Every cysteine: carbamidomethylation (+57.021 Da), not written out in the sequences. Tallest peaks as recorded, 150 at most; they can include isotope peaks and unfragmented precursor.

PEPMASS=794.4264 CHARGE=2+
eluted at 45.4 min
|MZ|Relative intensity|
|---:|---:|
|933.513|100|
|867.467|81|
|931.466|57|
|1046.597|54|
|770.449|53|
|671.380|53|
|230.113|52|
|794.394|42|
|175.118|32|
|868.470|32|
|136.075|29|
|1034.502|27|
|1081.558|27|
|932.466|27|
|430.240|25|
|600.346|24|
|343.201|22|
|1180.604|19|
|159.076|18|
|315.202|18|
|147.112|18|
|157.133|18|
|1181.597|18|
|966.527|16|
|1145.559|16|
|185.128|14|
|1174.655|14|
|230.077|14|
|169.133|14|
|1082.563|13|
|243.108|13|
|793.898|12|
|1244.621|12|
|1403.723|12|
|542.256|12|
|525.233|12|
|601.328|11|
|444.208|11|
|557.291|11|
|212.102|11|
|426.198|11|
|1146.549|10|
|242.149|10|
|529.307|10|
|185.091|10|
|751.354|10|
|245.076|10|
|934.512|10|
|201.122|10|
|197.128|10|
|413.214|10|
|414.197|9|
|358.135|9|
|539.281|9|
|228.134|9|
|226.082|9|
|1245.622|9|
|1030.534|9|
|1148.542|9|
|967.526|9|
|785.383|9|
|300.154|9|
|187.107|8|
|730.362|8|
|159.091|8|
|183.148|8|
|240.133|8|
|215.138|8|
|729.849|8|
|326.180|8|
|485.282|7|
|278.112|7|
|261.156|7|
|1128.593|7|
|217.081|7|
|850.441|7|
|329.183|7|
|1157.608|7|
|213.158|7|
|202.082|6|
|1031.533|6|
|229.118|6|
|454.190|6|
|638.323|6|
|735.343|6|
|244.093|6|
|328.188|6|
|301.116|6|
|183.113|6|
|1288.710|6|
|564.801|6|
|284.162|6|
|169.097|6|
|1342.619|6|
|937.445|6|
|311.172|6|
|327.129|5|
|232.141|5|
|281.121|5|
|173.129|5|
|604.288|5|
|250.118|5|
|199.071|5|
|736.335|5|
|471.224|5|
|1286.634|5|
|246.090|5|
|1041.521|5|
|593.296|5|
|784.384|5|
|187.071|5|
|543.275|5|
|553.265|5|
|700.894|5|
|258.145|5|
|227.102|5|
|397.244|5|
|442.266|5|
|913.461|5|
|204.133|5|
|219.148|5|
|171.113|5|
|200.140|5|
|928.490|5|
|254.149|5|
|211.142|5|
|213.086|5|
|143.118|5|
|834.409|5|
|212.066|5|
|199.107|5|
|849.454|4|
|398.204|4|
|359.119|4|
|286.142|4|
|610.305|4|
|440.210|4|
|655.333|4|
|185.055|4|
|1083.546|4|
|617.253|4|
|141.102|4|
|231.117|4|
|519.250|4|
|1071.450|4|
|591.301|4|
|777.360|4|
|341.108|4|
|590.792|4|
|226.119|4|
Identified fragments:
| m/z | ion |
|---|---|
| 175.118 | y1 |
| 430.240 | y4 |
| 529.307 | y5 |
| 600.346 | y6 |
| 671.380 | y7 |
| 770.449 | y8 |
| 933.513 | y9 |
| 1046.597 | y10 |
| 1174.655 | y11 |
| 1403.723 | y13 |
| 185.128 | b2 |
| 300.154 | b3 |
| 414.197 | b4 |
| 542.256 | b5 |
| 655.333 | b6 |
| 326.180 | y3-NH3 |
| 413.214 | y4-NH3 |
| 525.233 | b5-NH3 |
| 157.133 | a2 |
| 240.133 | AVS-H2O internal |
| 242.149 | VAA internal |
| 258.145 | AVS internal |
| 284.162 | VSP internal |
| 329.183 | AAVS internal |
| 358.135 | DNQ internal |
| 136.075 | immonium Y |
| 934.512 | y9 13C |
Sequence: ALDNQLYVAAVSPAR
Est. probability: 99%
Modifications: none
Chemical formula: C70H114N20O22
Monoisotopic mass: 1586.8417 Da
Precursor mass error: -2.1 ppm
Matched intensity: 32%
Another precursor seems to contribute: TGAIVDVPVGEGM(ox)LGR/2 at m/z 793.91, with b2 159.076, b3 230.113, y2 232.141, b5 442.266, b6 557.291, y7 735.343, y8 834.409, y9 931.466, y10 1030.534, y11 1145.559, y12 1244.621

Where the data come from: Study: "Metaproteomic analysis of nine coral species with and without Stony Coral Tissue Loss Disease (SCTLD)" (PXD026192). Experimental condition: organism: Meandrina meandrites; material: coral nubbin (tissue with skeleton). Digest: trypsin. Spectrometer: Orbitrap Fusion Lumos.